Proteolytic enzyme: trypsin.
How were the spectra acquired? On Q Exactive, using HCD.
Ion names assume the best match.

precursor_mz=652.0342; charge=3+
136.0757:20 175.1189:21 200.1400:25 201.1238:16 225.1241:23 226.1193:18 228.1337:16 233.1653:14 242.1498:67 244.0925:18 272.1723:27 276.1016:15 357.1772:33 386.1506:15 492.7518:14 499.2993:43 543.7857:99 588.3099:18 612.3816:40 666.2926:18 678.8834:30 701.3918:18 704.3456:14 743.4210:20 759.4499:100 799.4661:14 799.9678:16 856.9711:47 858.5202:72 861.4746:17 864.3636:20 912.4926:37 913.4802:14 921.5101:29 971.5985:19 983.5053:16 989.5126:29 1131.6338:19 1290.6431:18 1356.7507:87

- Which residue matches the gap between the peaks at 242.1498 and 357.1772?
  The step is 115.0274; aspartate (D) has residue mass 115.0269 and matches it.

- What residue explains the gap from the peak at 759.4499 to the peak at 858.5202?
  The two peaks differ by 99.0703; this matches valine (V), residue mass 99.0684.

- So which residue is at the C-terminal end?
  R = arginine.

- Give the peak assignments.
  175.1189 (y1), 272.1723 (y2), 499.2993 (y4), 612.3816 (y5), 759.4499 (y6), 858.5202 (y7), 971.5985 (y8), 1131.6338 (y9), 1356.7507 (y11), 678.8834 (y11²⁺), 799.4661 (y13²⁺), 856.9711 (y14²⁺), 242.1498 (b2), 357.1772 (b3), 983.5053 (b8), 912.4926 (y15-NH3²⁺), 225.1241 (b2-NH3), 200.1400 (internal-LN-CO), 226.1193 (internal-PQ), 228.1337 (internal-LN), 244.0925 (internal-QD), 386.1506 (internal-PQC(cam)), 799.9678 (y13²⁺ iso1)

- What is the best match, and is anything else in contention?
  IQDLKPQC(cam)IVFLNIPR - 99%